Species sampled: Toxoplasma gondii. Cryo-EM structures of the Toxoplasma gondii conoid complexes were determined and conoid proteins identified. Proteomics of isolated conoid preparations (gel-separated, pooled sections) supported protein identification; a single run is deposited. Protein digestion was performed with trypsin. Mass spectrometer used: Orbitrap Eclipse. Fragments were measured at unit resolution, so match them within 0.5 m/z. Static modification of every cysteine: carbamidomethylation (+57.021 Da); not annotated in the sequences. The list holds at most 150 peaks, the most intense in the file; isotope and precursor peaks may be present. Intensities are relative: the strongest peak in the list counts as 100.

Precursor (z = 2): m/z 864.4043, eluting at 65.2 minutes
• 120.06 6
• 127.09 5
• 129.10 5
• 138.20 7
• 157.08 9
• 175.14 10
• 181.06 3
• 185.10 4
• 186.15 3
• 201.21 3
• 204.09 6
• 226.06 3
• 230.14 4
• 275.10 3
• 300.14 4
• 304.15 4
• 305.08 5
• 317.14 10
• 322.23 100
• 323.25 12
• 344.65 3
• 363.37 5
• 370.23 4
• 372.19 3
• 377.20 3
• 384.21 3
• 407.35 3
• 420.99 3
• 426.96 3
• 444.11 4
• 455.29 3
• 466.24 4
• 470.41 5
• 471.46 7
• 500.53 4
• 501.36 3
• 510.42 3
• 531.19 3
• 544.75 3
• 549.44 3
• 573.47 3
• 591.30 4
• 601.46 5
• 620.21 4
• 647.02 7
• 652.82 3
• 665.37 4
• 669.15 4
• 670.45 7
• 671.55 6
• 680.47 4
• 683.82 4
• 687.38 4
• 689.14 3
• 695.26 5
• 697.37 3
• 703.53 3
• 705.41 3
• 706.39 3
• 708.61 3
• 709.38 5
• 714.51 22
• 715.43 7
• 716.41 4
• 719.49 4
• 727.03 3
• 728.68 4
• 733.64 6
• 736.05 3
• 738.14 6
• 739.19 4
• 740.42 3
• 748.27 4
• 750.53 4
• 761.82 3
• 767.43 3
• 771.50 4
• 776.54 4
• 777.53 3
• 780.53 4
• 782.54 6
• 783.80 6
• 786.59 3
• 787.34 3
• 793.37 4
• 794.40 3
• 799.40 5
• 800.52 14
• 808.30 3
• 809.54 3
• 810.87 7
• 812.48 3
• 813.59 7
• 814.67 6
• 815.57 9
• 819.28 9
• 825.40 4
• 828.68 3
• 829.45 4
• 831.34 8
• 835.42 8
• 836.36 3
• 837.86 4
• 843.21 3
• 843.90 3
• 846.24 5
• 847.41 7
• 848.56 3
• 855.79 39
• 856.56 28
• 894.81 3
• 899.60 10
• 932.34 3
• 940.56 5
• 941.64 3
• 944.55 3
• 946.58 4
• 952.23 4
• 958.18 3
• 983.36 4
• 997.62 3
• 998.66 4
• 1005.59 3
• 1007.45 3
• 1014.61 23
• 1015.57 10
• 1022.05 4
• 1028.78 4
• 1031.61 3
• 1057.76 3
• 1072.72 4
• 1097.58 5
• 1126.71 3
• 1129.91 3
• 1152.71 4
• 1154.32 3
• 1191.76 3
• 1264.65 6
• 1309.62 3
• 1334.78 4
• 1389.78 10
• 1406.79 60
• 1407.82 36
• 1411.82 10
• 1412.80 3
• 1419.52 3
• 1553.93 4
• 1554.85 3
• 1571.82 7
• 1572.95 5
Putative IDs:
1) RCPLCLVDNYDFR - 99%
PTMs: only the fixed ones
Theoretical neutral mass: 1726.7919 Da
Error: +1.2 ppm
Explained intensity: 44%
Cleavages seen: 8 of 12
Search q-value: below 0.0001
Order not shown by the fragments: P3-C5, N9-D11
Peaks accounted for: 157.08 y1-H2O | 175.14 y1 | 300.14 b2-NH3 | 317.14 b2 | 322.23 y2 | 510.42 b4-NH3 | 670.45 b5-NH3 | 687.38 b5 | 714.51 y5 | 715.43 y5+i | 782.54 b6-H2O | 800.52 b6 | 812.48 y6-NH3 | 829.45 y6 | 855.79 precursor-H2O²⁺ | 899.60 b7 | 997.62 b8-NH3 | 1014.61 b8 | 1015.57 b8+i | 1389.78 b11-NH3 | 1406.79 b11 | 1407.82 b11+i | 1411.82 y11 | 1412.80 y11+i | 1571.82 y12 | 1572.95 y12+i